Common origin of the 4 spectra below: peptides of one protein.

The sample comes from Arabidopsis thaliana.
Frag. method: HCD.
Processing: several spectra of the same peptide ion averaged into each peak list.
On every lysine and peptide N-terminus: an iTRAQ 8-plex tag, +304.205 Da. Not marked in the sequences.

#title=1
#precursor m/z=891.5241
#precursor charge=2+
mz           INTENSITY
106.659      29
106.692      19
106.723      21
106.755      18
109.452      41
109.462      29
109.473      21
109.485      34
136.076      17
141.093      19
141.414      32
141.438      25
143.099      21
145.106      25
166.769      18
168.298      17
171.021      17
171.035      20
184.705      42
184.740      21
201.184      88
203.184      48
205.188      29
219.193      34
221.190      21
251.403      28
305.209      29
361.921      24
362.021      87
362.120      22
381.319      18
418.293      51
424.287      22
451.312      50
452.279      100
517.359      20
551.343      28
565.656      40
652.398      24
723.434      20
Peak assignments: 451.31 [y1 +K] | 452.28 [b1 +F] | 551.34 [b2 +V] | 652.40 [b3 +T] | 723.43 [b4 +A] | 424.29 [a1] | 136.08 [immonium Y] | 305.21 [cleaved tag]
Leading candidate: FVTAYGQFLK
Confidence: high, 99%

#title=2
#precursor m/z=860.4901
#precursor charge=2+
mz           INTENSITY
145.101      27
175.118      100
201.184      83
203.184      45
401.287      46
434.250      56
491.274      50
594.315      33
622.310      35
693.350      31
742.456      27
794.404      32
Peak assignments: 175.12 [y1 +R] | 742.46 [y7] | 434.25 [b1 +E] | 491.27 [b2 +G] | 622.31 [b3 +M] | 693.35 [b4 +A] | 794.40 [b5 +T] | 594.32 [a3]
Leading candidate: EGMATLAALNVLGR
Confidence: high, 99%

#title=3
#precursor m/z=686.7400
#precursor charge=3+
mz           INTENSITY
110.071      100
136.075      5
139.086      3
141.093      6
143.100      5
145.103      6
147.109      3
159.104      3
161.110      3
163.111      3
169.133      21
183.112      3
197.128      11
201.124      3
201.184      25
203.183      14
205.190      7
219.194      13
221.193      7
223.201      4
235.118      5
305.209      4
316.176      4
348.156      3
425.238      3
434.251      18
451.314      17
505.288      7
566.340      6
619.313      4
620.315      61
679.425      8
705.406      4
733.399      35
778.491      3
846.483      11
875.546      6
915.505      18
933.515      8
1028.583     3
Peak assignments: 451.31 [y1 +K] | 566.34 [y2 +D] | 679.43 [y3 +L] | 778.49 [y4 +V] | 875.55 [y5 +P] | 434.25 [b1 +E] | 505.29 [b2 +A] | 620.32 [b3 +D] | 733.40 [b4 +L] | 846.48 [b5 +I] | 933.52 [b6 +S] | 915.51 [b6-H2O] | 1028.58 [b7-H2O] | 705.41 [a4] | 169.13 [PV-CO internal] | 183.11 [IS-H2O internal] | 197.13 [PV internal] | 201.12 [IS internal] | 235.12 [HP internal] | 425.24 [PVLD internal] | 110.07 [immonium H] | 305.21 [cleaved tag]
Leading candidate: EADLISLHPVLDK
Confidence: high, 99%

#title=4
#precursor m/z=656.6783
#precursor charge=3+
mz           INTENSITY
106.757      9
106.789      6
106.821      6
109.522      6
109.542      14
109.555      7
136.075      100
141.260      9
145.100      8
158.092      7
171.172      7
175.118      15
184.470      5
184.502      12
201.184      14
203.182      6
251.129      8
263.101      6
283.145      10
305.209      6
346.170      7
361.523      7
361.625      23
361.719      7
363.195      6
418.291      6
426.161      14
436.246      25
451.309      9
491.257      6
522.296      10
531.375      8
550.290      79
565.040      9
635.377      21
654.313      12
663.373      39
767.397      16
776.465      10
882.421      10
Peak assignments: 175.12 [y1 +R] | 363.20 [y3 +ST] | 491.26 [y4 +Q] | 654.31 [y5 +Y] | 767.40 [y6 +L] | 882.42 [y7 +D] | 436.25 [b1 +M] | 550.29 [b2 +N] | 663.37 [b3 +L] | 158.09 [y1-NH3] | 346.17 [y3-NH3] | 522.30 [a2] | 635.38 [a3] | 263.10 [FD internal] | 426.16 [YFD internal] | 136.08 [immonium Y] | 305.21 [cleaved tag]
Leading candidate: MNLIYFDLYQSTR
Confidence: high, 99%

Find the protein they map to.
Glycerate dehydrogenase HPR, peroxisomal (HPR, Q9C9W5).

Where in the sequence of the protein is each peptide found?
MNLIYFDLYQSTR (190-202), FVTAYGQFLK (206-215), EADLISLHPVLDK (236-248), EGMATLAALNVLGR (330-343).

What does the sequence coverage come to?
The peptides cover 50 of the 386 residues, i.e. 13%.